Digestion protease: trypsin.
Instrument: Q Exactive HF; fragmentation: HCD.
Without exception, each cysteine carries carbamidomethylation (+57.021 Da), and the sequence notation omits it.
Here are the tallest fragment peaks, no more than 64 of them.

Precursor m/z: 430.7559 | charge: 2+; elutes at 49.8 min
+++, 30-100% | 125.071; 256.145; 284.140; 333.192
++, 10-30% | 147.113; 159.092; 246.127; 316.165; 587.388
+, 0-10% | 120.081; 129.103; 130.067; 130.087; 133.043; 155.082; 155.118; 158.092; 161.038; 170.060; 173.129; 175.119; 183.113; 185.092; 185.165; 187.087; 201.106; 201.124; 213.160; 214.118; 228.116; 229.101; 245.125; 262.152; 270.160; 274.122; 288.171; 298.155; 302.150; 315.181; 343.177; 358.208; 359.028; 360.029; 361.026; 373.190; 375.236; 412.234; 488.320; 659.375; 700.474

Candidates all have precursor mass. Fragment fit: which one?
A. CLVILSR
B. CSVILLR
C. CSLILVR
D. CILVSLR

A
b and y ions that find a matching peak: 8 for A, 2 for B, 2 for C and 5 for D.

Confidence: confident
Fragment matches: 133.043 [a1]; 158.092 [y1-17]; 175.119 [y1]; 245.125 [y2-17]; 246.127 [a2]; 262.152 [y2]; 274.122 [b2]; 358.208 [y3-17]; 373.190 [b3]; 375.236 [y3]; 488.320 [y4]; 587.388 [y5]; 700.474 [y6]